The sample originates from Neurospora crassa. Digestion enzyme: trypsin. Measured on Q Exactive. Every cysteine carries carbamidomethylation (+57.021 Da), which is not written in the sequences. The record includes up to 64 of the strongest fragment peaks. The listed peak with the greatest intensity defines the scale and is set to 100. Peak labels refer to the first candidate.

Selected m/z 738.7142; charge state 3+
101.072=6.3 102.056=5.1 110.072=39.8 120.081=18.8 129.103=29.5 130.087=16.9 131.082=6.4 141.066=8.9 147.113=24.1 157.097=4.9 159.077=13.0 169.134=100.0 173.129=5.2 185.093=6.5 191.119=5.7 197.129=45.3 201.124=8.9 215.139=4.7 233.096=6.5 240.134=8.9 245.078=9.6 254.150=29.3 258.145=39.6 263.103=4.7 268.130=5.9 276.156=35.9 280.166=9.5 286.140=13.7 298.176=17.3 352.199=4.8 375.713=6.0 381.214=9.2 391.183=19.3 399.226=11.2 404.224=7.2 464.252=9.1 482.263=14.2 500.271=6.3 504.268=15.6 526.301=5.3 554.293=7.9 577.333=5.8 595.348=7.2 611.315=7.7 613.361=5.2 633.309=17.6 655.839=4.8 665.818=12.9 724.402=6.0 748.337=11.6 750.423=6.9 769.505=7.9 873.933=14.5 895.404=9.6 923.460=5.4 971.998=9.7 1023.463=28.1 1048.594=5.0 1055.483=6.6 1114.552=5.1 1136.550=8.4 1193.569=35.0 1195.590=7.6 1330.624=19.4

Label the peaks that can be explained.
147.113 -> y1; 276.156 -> y2; 391.183 -> y3; 504.268 -> y4; 633.309 -> y5; 748.337 -> y6; 895.404 -> y7; 1023.463 -> y9; 1136.550 -> y10; 1193.569 -> y11; 1330.624 -> y12; 665.818 -> y12 2+; 873.933 -> y16 2+; 923.460 -> y17 2+; 971.998 -> y18 2+; 159.077 -> b2; 129.103 -> y1-H2O; 130.087 -> y1-NH3; 258.145 -> y2-H2O; 141.066 -> b2-H2O; 254.150 -> b3-H2O; 131.082 -> a2; 169.134 -> PV-CO internal; 173.129 -> SI-CO internal; 197.129 -> PV internal; 201.124 -> SI internal; 215.139 -> TL internal; 245.078 -> DE internal; 263.103 -> FD internal; 280.166 -> SIP-H2O internal; 298.176 -> SIP internal; 352.199 -> TLH internal; 399.226 -> PVTT internal; 500.271 -> PVTTT internal; 613.361 -> PVTTTL internal; 102.056 -> imm E; 110.072 -> imm H; 120.081 -> imm F

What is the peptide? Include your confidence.
  ASIPVTTTLHGLGAFDELDEK: confident